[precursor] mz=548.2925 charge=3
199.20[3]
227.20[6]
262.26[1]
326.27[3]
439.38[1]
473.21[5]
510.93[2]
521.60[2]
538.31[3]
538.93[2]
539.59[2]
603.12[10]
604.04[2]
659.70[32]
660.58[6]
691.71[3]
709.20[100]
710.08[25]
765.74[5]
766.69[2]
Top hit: ILVIEGLHPM(ox)FDSR
Estimated confidence: fairly high
Formula: C74H119N19O21S | Error: +0.5 ppm | Explained intensity: 81% | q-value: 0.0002 | Observed mass: 1641.856 Da
Annotation: [(199.20, "a2"), (227.20, "b2"), (262.26, "y2"), (326.27, "b3"), (439.38, "b4"), (473.21, "y12(3+)"), (510.93, "y13(3+)"), (538.31, "y9(2+)"), (603.12, "y10(2+)"), (659.70, "y11(2+)"), (691.71, "b12(2+)"), (709.20, "y12(2+)"), (765.74, "y13(2+)")]

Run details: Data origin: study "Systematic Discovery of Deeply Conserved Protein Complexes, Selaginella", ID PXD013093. Sample origin: Selaginella moellendorffii. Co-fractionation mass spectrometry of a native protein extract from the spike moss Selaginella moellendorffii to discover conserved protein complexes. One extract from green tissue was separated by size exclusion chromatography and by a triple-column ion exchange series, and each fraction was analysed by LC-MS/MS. Sample conditions: run type: fraction series; material: green tissue; extract: native protein extract, size exclusion chromatography; fraction: SEC fraction 06. Proteins were digested with trypsin. The peptides were measured on Orbitrap Fusion Lumos. Fragment tolerance: 0.5 m/z.